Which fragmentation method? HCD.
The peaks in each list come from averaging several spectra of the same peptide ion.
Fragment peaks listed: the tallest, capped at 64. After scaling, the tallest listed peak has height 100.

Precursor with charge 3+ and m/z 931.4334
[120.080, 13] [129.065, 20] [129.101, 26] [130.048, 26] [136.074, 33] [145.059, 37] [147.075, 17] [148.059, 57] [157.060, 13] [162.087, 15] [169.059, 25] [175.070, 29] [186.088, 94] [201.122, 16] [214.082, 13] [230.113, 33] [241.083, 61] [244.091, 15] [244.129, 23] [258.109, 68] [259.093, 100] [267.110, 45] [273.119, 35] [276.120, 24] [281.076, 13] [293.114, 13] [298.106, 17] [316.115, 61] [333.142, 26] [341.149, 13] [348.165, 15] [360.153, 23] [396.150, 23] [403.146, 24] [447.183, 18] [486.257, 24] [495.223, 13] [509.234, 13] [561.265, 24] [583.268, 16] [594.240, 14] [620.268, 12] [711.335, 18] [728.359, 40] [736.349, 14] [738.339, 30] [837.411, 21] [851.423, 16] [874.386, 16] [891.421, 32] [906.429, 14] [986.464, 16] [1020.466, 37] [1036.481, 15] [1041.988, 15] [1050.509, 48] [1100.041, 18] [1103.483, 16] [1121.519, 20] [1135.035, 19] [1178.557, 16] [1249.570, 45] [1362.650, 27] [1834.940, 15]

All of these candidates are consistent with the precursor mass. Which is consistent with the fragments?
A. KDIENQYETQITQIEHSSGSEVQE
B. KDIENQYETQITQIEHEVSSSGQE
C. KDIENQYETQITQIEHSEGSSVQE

Option B, KDIENQYETQITQIEHEVSSSGQE. Matched b and y ions by option: 11 for A, 15 for B and 11 for C.

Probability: 99%
Interpreted peaks: 130.048 is y1-18; 136.074 is imm. Y; 145.059 is int(SG); 147.075 is int(SS-28); 148.059 is y1; 157.060 is int(SS-18); 175.070 is int(SS); 186.088 is int(GQ); 230.113 is int(TQ); 244.091 is int(EN); 244.129 is b2; 258.109 is y2-18; 259.093 is y2-17; 267.110 is int(EH); 273.119 is int(SGQ); 276.120 is y2; 293.114 is int(YE); 316.115 is y3-17; 333.142 is y3; 360.153 is int(SSGQ); 396.150 is int(EHE); 403.146 is y4-17; 486.257 is b4; 495.223 is int(EHEV); 509.234 is int(IEHE); 561.265 is b9^2; 583.268 is b5-17; 594.240 is y6; 711.335 is b6-17; 728.359 is b6; 874.386 is b7-17; 891.421 is b7; 1020.466 is b8; 1041.988 is b17-17^2; 1050.509 is b17^2; 1100.041 is b18^2; 1121.519 is b9; 1135.035 is b19-17^2; 1178.557 is b20-17^2; 1249.570 is b10; 1362.650 is b11